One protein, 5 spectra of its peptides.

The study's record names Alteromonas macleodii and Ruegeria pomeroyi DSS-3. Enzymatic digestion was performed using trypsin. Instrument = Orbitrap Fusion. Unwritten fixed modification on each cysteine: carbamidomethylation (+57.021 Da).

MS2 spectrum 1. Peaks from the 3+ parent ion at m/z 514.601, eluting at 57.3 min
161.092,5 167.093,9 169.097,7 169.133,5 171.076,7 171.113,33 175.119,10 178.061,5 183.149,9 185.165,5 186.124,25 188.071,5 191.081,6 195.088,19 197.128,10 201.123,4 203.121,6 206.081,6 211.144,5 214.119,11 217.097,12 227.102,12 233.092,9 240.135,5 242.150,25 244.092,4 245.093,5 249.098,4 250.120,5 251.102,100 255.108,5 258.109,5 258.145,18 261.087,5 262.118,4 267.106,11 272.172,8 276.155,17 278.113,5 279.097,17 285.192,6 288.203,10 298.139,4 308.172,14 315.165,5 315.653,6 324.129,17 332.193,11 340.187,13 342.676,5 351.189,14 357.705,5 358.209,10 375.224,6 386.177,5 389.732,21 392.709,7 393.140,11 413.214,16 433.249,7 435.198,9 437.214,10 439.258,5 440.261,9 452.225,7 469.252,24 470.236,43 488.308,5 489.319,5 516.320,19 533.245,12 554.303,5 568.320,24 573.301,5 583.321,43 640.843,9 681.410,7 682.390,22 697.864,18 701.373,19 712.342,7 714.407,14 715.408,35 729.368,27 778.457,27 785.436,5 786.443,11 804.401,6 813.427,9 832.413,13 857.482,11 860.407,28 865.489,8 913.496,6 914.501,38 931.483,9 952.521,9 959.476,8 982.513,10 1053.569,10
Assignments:
245.093 b2-NH3
258.145 y2-H2O
262.118 b2
276.155 y2
308.172 IGH internal
315.653 b5++
324.129 GHE internal
386.177 NDR internal
413.214 y3
437.214 IGHE internal
452.225 y4-H2O
470.236 y4
533.245 b4
583.321 y5
640.843 y11++
682.390 y6
697.864 y12++
701.373 a6
712.342 b6-NH3
729.368 b6
813.427 y7
832.413 a7
860.407 b7
931.483 a8
959.476 b8
Call: FNDRPVMVIGHEK
ID confidence: almost certain
Probably co-isolated: DYNVTSSPIVHNAK (3+, m/z 515.59): b2 279.097, y3 332.193, b3 393.140, y4 469.252, y5 568.320, y7 778.457, y8 865.489, y9 952.521, y10 1053.569

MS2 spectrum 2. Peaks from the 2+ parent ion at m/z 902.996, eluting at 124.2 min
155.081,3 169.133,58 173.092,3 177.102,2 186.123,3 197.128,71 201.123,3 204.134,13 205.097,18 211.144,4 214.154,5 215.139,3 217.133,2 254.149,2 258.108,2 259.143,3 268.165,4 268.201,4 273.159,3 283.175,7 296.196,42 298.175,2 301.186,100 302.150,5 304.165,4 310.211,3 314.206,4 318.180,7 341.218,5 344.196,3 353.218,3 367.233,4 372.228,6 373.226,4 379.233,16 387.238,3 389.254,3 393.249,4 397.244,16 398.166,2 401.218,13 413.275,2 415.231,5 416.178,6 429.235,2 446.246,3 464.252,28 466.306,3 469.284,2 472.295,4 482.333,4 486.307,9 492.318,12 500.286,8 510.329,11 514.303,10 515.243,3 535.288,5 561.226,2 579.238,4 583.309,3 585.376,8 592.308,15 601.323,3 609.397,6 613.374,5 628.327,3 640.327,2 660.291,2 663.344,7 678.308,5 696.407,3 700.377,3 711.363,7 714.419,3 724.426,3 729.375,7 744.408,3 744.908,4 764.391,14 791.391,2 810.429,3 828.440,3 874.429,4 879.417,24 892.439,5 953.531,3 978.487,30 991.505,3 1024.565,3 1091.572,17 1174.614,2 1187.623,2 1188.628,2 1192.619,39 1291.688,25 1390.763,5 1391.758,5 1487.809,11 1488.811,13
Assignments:
155.081 PG internal
169.133 PV-CO internal
173.092 TA internal
177.102 a2
186.123 y2-H2O
197.128 PV internal
201.123 VT internal
204.134 y2
205.097 b2
211.144 LP internal
215.139 TL internal
268.165 GLP internal
283.175 y3-H2O
296.196 PVV internal
301.186 y3
310.211 LPV internal
314.206 VTL internal
318.180 b3
367.233 GLPV internal
387.238 a4
397.244 PVVT internal
413.275 VVTL internal
415.231 b4
429.235 TLVD internal
464.252 y4
486.307 a5
510.329 PVVTL internal
514.303 b5
535.288 y5
585.376 a6
592.308 y6
609.397 PVVTLV internal
613.374 b6
663.344 y7
696.407 b7-H2O
714.419 b7
744.408 y15++
744.908 y15++ iso1
764.391 y8
879.417 y9
978.487 y10
1091.572 y11
1174.614 y12-H2O
1192.619 y12
1291.688 y13
1390.763 y14
1391.758 y14 iso1
1487.809 y15
1488.811 y15 iso1
Call: FGLPVVTLVDTAGAYPGK
ID confidence: almost certain

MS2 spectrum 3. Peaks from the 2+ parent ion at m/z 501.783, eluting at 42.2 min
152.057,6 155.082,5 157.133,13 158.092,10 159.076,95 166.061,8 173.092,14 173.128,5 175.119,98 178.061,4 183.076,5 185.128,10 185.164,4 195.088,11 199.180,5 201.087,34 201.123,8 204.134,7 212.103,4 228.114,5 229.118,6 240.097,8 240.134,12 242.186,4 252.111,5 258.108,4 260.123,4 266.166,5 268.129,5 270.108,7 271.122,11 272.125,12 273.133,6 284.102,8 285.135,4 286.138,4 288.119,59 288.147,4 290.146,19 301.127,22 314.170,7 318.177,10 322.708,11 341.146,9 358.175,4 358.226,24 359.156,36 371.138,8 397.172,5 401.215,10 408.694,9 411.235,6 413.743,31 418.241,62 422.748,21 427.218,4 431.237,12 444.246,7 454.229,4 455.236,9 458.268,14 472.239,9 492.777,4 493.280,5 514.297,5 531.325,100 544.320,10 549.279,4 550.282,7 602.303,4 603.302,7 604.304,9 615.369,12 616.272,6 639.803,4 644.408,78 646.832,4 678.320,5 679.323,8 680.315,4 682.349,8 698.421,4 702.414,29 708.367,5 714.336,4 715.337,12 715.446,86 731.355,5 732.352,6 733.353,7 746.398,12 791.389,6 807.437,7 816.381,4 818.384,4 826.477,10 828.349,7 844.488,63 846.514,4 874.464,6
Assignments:
157.133 AL-CO internal
158.092 y1-NH3
159.076 b2
173.092 AE-CO internal
175.119 y1
183.076 AE-H2O internal
185.128 AL internal
201.087 AE internal
242.186 IK internal
260.123 a3
266.166 y4++
270.108 b3-H2O
272.125 AEA internal
288.119 b3
290.146 y2
314.170 EAL internal
322.708 y5++
341.146 b4-H2O
358.226 y6++
359.156 b4
401.215 y3-NH3
413.743 y7-H2O++
418.241 y3
422.748 y7++
444.246 a5
454.229 b5-H2O
458.268 y8++
472.239 b5
492.777 precursor-H2O++
493.280 precursor-H2O++ iso1
514.297 y4-NH3
531.325 y4
644.408 y5
698.421 y6-NH3
715.446 y6
826.477 y7-H2O
844.488 y7
Call: SAEALIKDR
ID confidence: almost certain

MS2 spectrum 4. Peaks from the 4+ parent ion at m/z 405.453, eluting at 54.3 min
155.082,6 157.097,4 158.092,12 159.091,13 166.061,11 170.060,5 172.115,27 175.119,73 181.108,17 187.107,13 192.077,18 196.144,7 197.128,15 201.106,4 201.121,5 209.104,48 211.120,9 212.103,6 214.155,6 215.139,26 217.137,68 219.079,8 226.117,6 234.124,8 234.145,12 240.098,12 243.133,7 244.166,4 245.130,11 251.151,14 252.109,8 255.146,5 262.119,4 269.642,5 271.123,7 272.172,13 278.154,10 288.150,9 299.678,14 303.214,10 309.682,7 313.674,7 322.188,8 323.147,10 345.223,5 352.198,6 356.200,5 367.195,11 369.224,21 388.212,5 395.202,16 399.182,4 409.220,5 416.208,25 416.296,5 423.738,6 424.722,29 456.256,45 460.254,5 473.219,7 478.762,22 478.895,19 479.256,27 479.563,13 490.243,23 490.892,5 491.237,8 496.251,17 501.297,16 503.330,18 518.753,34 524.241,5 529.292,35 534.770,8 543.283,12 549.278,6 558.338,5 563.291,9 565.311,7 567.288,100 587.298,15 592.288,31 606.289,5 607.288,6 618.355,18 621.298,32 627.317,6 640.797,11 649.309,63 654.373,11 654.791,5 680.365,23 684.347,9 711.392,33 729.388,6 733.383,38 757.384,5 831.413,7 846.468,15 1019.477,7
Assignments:
158.092 y1-NH3
175.119 y1
322.188 b3
323.147 AHN internal
395.202 y3
416.208 y7-NH3++
424.722 y7++
478.895 y12+++
490.243 y8++
491.237 b9-NH3++
518.753 y9++
524.241 y4
592.288 y10++
621.298 y5
640.797 y11-NH3++
649.309 y11++
831.413 y7-NH3
1019.477 y9-NH3
Call: IAHNFGMARPEGYR
ID confidence: almost certain

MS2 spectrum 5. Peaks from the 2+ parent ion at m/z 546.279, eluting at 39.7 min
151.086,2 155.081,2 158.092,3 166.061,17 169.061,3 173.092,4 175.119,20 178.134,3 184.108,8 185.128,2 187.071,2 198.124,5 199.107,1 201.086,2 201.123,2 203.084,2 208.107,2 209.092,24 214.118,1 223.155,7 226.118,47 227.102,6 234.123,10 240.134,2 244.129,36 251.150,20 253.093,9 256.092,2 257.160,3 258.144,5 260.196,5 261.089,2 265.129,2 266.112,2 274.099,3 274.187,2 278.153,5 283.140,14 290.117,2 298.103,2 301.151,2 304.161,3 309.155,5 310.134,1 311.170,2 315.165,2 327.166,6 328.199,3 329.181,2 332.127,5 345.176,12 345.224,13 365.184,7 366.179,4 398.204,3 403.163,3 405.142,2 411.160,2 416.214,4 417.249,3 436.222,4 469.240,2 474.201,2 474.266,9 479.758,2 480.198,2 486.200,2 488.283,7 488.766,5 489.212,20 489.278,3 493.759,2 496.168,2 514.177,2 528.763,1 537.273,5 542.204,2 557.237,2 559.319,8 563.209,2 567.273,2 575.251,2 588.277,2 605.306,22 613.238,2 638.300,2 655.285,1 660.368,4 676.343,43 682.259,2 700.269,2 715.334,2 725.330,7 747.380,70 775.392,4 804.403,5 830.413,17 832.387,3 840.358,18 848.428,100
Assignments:
155.081 TA-H2O internal
158.092 y1-NH3
173.092 TA internal
175.119 y1
201.086 EA internal
203.084 AM internal
226.118 b2-H2O
227.102 b2-NH3
244.129 b2
257.160 y2-NH3
261.089 ME internal
274.187 y2
327.166 b3-H2O
328.199 y3-NH3
332.127 AME internal
345.176 b3
345.224 y3
365.184 y7-H2O++
398.204 b4-H2O
403.163 AAME internal
416.214 b4
469.240 b5-H2O
474.266 y4
479.758 y9-H2O++
488.766 y9++
537.273 precursor-H2O++
588.277 y5-NH3
605.306 y5
676.343 y6
747.380 y7
830.413 y8-H2O
848.428 y8
Call: DKTAAMEAVR
ID confidence: almost certain
Probably co-isolated: IHDSAMASMK (2+, m/z 545.75): b2 251.150, y2 278.153, b3 366.179, y4 436.222, y6 638.300, b6 655.285, y7 725.330, y8 840.358

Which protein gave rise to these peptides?
Acetyl-coenzyme A carboxylase carboxyl transferase subunit alpha (accA, Q5LME7, Ruegeria pomeroyi).

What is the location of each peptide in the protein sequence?
FNDRPVMVIGHEK (105-117), IAHNFGMARPEGYR (125-138), FGLPVVTLVDTAGAYPGK (150-167), DKTAAMEAVR (275-284), SAEALIKDR (298-306).

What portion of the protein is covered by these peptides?
The coverage comes to 64 of 320 residues, or 20%.